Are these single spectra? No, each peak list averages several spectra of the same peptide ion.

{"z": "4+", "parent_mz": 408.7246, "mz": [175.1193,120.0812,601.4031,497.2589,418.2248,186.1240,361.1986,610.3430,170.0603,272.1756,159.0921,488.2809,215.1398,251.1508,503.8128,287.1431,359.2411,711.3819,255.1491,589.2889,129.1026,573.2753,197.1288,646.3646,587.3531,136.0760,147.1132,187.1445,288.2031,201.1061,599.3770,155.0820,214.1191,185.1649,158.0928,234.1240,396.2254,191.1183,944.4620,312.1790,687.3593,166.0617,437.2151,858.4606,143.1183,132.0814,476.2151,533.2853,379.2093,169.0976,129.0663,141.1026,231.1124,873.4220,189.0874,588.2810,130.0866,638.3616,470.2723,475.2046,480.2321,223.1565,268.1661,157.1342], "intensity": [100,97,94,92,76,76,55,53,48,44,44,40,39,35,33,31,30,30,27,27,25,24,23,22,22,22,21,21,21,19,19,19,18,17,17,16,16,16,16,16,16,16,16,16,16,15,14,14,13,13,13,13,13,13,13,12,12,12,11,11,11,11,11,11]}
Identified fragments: 175.1193: y1 +R, 312.1790: y2 +H, 497.2589: y4 +GQ, 610.3430: y5 +L, 858.4606: y7 +FT, 129.0663: b2 +GA, 379.2093: b4 +LH, 533.2853: b6 +PG, 646.3646: b7 +L, 158.0928: y1-NH3, 480.2321: y4-NH3, 687.3593: y12-NH3^2, 361.1986: b4-H2O, 268.1661: int PGL, 396.2254: int PGLQ, 120.0812: immonium F
Candidates:
1) GALHPGLQFTLGQHR, 0.99
Calculated mass: 1630.8692 Da | Share of listed intensity explained: 32% | Bonds covered: 9 of 14 | Order not fixed by the main ion series: G1-A2, L3-H4, P5-G6, F9-T10, G12-Q13

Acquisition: Organism of origin: Escherichia coli. Fragmentation mode: HCD.